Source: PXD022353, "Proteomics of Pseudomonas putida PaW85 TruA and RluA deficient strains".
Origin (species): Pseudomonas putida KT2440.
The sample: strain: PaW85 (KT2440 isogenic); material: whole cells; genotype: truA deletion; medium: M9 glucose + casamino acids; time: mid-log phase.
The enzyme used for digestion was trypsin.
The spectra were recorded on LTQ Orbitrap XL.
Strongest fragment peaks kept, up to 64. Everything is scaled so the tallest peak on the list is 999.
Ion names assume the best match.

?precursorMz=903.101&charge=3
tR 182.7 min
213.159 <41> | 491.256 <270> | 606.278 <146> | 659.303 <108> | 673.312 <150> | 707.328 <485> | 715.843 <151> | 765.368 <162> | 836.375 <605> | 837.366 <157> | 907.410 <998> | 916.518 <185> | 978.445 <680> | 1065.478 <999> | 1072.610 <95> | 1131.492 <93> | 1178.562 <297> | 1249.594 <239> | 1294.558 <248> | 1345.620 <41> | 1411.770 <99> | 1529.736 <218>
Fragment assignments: y10 1065.478, y8 907.410, y9 978.445, y7 836.375, y6 707.328, y11 1178.562, y4 491.256, y12 1249.594, b14 1529.736, b14(2+) 765.368, b12(2+) 673.312, y5 606.278, b12 1345.620, b2 213.159
Possible identities: {"VLQGQGDTHFDFLALSAAETDQSTR": "90%"}
Formula: C116H179N33O42; Calculated monoisotopic mass: 2706.2885 Da; Bond coverage: 11 of 24; From protein: Conserved hypothetical TPR repeat protein (PP_0725, Q88PX3); Protein's organism: Pseudomonas putida; Measured neutral mass: 2706.281 Da; Stretches of unproven order: V1-L2, Q3-F12, Q22-R25